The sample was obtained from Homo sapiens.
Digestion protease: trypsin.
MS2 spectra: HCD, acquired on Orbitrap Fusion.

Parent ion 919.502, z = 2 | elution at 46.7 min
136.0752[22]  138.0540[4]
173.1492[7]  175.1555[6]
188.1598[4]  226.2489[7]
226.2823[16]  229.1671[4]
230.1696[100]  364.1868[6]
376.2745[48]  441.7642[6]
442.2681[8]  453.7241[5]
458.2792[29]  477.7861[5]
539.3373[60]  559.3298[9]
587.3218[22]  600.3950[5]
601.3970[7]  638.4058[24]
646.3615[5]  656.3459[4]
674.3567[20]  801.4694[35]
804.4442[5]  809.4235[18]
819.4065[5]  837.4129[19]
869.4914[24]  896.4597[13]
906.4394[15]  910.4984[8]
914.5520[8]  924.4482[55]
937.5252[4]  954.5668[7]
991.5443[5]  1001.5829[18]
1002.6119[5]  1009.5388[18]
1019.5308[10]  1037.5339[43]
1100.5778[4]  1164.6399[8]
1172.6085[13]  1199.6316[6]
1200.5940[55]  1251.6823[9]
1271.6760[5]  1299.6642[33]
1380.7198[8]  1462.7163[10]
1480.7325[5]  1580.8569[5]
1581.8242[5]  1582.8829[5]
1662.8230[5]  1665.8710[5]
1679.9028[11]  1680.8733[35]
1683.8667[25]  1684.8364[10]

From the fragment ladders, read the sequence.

The precursor is at m/z 919.502, its charge is 2+, and its neutral mass is 1836.989 Da.

Start at 19.018 (water plus a proton) and follow the y series from the C-terminus:
y1 376.2745: +357.2567 = K(+229.16)
y2 539.3373: +163.0628 = Y
y3 638.4058: +99.0685 = V
y4 801.4694: +163.0636 = Y
y5 914.5520: +113.0826 = L/I
y6 1001.5829: +87.0309 = S
y7 1164.6399: +163.0570 = Y
y8 1251.6823: +87.0424 = S
y9 1380.7198: +129.0375 = E
Step from the final y ion to the whole peptide (MH+): 457.28 = a gap that may be D + L/I, or E + V, after taking off the terminal +229.16 (this step gives no order)

b series, N-terminal residue first, counted from a proton (1.007):
b? 458.2792: +457.2719 = a gap that may be D + L/I, or E + V, or M + P, after taking off the terminal +229.16 (this step gives no order)
b? 587.3218: +129.0426 = E
b? 674.3567: +87.0349 = S
b? 837.4129: +163.0562 = Y
b? 924.4482: +87.0353 = S
b? 1037.5339: +113.0857 = L/I
b? 1200.5940: +163.0601 = Y
b? 1299.6642: +99.0702 = V
b? 1462.7163: +163.0521 = Y
Gap from the last b ion to MH+ - H2O: 357.27 = K(+229.16)

From these steps alone: {457.2719}ESYSLYVYK[TMT6plex]. Any L could be I.

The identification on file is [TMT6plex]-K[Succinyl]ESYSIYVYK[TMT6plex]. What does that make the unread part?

Gap 457.2719 -> [TMT6plex]-K[Succinyl] (457.274)
Total: 1836.992 Da calculated, 1836.989 Da from the precursor.

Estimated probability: 90%
Matched peaks: {"230.1696": "intact tag", "539.3373": "y2", "924.4482": "b5", "1200.5940": "b7", "376.2745": "y1", "1037.5339": "b6", "801.4694": "y4", "1299.6642": "b8", "458.2792": "b1", "638.4058": "y3", "587.3218": "b2", "136.0752": "immonium Y", "674.3567": "b3", "837.4129": "b4", "1001.5829": "y6", "1009.5388": "a6", "809.4235": "a4", "906.4394": "b5-H2O", "896.4597": "a5", "1019.5308": "b6-H2O", "1462.7163": "b9", "1251.6823": "y8", "559.3298": "a2", "910.4984": "precursor-H2O++", "914.5520": "y5", "1380.7198": "y9", "1164.6399": "y7", "364.1868": "int. YSI", "646.3615": "a3", "1271.6760": "a8", "453.7241": "b5-H2O++", "819.4065": "b4-H2O", "656.3459": "b3-H2O"}